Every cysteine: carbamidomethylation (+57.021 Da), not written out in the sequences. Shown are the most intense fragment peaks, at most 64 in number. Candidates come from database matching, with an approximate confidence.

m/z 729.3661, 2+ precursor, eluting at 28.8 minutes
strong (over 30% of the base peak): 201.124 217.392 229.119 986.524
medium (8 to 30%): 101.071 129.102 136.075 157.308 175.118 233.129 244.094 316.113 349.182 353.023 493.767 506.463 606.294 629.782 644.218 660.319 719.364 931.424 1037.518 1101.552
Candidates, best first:
1. VEQDPGLLQESSR | 99%
Modified residues: none
Elemental formula: C60H100N18O24
Calculated monoisotopic mass: 1456.7158 Da
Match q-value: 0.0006
Observed mass: 1456.718 Da
Residues the ladder does not order: V1-E2, P5-L7, L8-E10
Peak identities: {"101.071": "imm Q", "175.118": "y1", "201.124": "a2", "229.119": "b2", "244.094": "int(QD)", "349.182": "y3", "493.767": "y9²⁺", "719.364": "y6", "986.524": "y9", "1101.552": "y10"}

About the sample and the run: Enzyme: trypsin. Spectrometer: Q Exactive HF.